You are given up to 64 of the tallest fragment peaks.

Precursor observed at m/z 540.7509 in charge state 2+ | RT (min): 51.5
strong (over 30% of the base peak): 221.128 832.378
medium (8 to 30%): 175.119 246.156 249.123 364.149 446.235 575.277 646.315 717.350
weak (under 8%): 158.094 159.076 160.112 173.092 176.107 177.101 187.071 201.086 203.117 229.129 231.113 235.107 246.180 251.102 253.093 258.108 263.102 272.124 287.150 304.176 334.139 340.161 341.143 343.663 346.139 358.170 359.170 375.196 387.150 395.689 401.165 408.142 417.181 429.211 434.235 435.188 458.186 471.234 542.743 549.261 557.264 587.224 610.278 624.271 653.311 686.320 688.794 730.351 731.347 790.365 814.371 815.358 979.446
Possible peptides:
  TFDAAEAEAR (99%)
Mods: none
Elemental formula: C45H69N13O18
Calculated monoisotopic mass: 1079.4884 Da
Precursor mass error: -1.0 ppm
Bonds covered: 9 of 9
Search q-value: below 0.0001
Protein: Valine--tRNA ligase (valS, Q5LP30)
Measured neutral mass: 1079.487 Da
Order not shown by the fragments: none
Matched peaks:
221.128: a2
832.378: y8
717.350: y7
646.315: y6
246.156: y2
575.277: y5
364.149: b3
446.235: y4
249.123: b2
175.119: y1
263.102: internal FD
201.086: internal AE
814.371: y8-H2O
158.094: y1-NH3
272.124: internal AAE
187.071: internal DA
815.358: y8-NH3
229.129: y2-NH3
346.139: b3-H2O
375.196: y3
258.108: internal DAA
334.139: internal FDA
979.446: y9
387.150: internal DAAE
235.107: internal FD-CO
159.076: internal DA-CO
557.264: y5-H2O
173.092: internal AE-CO
429.211: y4-NH3
435.188: b4
358.170: y3-NH3
417.181: b4-H2O
401.165: internal AEAE
231.113: b2-H2O

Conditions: The study covers Alteromonas macleodii and Ruegeria pomeroyi DSS-3. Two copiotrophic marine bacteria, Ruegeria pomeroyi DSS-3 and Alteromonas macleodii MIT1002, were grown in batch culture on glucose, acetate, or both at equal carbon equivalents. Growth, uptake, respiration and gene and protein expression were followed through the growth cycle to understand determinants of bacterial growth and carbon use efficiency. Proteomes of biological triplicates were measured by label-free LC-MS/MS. Conditions of this sample: strain: DSS-3; material: cells; medium: acetate. Proteins were subjected to digestion with trypsin. Data acquired on Orbitrap Fusion.